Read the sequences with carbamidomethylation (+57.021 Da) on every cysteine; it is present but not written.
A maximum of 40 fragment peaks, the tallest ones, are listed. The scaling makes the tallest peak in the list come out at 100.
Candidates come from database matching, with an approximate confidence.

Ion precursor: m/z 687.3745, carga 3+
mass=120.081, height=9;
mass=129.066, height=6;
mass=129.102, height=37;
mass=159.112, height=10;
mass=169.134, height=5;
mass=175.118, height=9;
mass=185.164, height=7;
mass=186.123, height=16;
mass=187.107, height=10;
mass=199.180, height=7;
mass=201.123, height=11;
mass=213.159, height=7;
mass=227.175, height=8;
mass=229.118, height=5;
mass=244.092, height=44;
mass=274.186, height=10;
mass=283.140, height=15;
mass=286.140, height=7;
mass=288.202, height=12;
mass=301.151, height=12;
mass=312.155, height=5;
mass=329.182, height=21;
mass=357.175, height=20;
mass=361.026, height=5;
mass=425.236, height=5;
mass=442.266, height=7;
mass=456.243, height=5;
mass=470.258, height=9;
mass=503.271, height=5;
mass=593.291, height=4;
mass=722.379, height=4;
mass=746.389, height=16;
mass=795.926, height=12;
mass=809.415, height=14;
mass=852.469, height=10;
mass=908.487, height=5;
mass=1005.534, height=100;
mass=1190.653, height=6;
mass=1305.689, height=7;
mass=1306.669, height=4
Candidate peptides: {"AGDILVSVDGKPVSSFAELR": "almost certain"}
Molecular formula: C91H150N24O30
Monoisotopic mass: 2059.0950 Da
Share of listed intensity explained: 81%
Bond coverage: 13 of 19
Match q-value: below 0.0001
Neutral mass: 2059.102 Da
Peak labels: 120.081 (Imm-F), 129.066 (b_2), 159.112 (int. VS-CO), 175.118 (y_1), 185.164 (int. LV-CO), 186.123 (int. GK), 187.107 (int. VS), 199.180 (int. IL-CO), 201.123 (int. DI-CO), 213.159 (int. LV), 227.175 (int. IL), 229.118 (int. DI), 244.092 (b_3), 286.140 (int. GDI), 288.202 (y_2), 301.151 (int. DGK), 329.182 (a_4), 357.175 (b_4), 442.266 (a_5), 470.258 (b_5), 503.271 (y_9 2+), 722.379 (y_6), 746.389 (y_14 2+), 795.926 (y_15 2+), 809.415 (y_7), 852.469 (y_16 2+), 908.487 (y_8), 1005.534 (y_9), 1190.653 (y_11), 1305.689 (y_12)

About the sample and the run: For digestion, trypsin was used. Fragmentation: HCD; instrument: Q Exactive.